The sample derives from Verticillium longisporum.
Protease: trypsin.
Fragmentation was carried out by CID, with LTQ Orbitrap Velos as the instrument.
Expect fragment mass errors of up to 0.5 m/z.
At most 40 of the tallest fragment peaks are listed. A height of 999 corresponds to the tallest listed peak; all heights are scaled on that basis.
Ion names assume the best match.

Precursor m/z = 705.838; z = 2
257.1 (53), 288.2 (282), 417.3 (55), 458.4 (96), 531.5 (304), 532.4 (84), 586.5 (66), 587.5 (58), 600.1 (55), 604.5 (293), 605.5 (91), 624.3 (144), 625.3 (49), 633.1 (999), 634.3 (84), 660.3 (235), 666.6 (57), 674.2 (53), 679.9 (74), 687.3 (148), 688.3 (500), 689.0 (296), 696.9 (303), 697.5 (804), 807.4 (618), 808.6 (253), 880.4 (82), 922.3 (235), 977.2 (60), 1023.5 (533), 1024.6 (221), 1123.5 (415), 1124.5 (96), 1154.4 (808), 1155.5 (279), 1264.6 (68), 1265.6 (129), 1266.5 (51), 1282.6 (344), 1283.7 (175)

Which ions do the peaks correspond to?
y2 +LR (288.2) | y3 +E (417.3) | y4 +N (531.5) | y5 +E (660.3) | y6 +F (807.4) | y7 +D (922.3) | y8 +T (1023.5) | y9 +M (1154.4) | y10 +Q (1282.6) | b2 +KQ (257.1) | b5 +MTD (604.5) | b7 +FE (880.4) | b9 +NE (1123.5) | y10-H2O (1264.6) | y10-NH3 (1265.6) | b5-H2O (586.5) | parent-H2O 2+ (696.9) | y4 isotope (532.4) | b5 isotope (605.5) | y6 isotope (808.6) | y8 isotope (1024.6) | b9 isotope (1124.5) | y9 isotope (1155.5) | y10-NH3 isotope (1266.5) | y10 isotope (1283.7)

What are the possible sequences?
KQMTDFENELR - 99%

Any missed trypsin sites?
1 (after K1).